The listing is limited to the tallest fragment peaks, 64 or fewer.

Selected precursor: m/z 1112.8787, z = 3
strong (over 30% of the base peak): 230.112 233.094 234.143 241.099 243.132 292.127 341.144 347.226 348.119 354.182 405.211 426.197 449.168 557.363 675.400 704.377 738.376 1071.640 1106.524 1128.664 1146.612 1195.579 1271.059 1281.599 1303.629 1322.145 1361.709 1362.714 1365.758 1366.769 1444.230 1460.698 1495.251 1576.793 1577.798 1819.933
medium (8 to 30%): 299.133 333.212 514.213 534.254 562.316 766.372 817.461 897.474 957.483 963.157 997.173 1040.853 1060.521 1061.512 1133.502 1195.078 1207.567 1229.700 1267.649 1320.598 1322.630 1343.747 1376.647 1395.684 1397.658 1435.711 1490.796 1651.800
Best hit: SEMTPEELQKR[Deamidated]EEEEFNTGPLSVLTQSVK
Conf.: unlikely
Other contenders: SEMTPEELQKREEEEFNTGPLSVLTQSVK at M+1 (unlikely)
The extra dalton could be deamidation or an isotope peak.
Matched peaks, assuming the first: {"333.21": "y3", "348.12": "b3", "449.17": "b4", "562.32": "y5", "675.40": "y6", "997.17": "y26+++", "1040.85": "y27+++", "1071.64": "y10", "1128.66": "y11", "1133.50": "b19++", "1229.70": "y12", "1322.63": "b23-H2O++", "1343.75": "y13", "1435.71": "y25-H2O++", "1490.80": "y14", "1495.25": "y26++"}

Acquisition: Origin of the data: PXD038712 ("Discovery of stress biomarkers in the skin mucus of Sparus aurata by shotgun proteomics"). Sample origin: Sparus aurata. Recorded for this sample: material: skin mucus; treatment: hypoxia. The proteins were cleaved with trypsin. Acquired on Q Exactive.